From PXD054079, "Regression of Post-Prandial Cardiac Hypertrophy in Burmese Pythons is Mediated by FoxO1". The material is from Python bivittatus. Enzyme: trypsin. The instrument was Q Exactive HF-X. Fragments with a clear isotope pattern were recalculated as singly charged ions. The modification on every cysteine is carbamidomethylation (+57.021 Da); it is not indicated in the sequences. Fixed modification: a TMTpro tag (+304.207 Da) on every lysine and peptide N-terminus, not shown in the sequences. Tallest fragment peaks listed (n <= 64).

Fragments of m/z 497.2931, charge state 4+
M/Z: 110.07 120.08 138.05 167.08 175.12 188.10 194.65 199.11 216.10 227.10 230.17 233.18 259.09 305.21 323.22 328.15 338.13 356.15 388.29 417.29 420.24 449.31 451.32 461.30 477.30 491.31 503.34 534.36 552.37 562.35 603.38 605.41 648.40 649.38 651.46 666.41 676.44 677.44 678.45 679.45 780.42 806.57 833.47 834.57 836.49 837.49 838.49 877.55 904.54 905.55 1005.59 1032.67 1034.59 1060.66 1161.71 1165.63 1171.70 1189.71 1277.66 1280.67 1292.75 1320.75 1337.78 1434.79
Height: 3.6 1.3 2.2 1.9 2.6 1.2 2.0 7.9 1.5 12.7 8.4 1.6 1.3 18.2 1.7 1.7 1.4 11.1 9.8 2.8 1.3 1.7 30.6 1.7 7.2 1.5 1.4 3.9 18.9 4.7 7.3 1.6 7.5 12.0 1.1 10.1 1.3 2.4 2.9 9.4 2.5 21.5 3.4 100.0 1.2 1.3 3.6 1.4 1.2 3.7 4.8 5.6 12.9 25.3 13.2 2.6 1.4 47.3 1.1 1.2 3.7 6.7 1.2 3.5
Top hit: PKPEEMNTK [near certain]
Theoretical neutral mass: 1985.1437 Da | Backbone bonds with an ion: 6 of 8 | Organism: Python bivittatus
Identified fragments: 188.10 int. NT-CO | 199.11 int. PE-CO | 216.10 int. NT | 227.10 int. PE | 259.09 int. EE | 305.21 whole tag | 338.13 int. PEE-H2O | 356.15 int. PEE | 451.32 y1 | 534.36 y2-H2O | 552.37 y2 | 648.40 y3-H2O | 649.38 y3-NH3 | 666.41 y3 | 780.42 y4-NH3 | 806.57 a2 | 834.57 b2 | 1032.67 a4 | 1060.66 b4 | 1161.71 a5 | 1171.70 b5-H2O | 1189.71 b5 | 1292.75 a6 | 1320.75 b6 | 1434.79 b7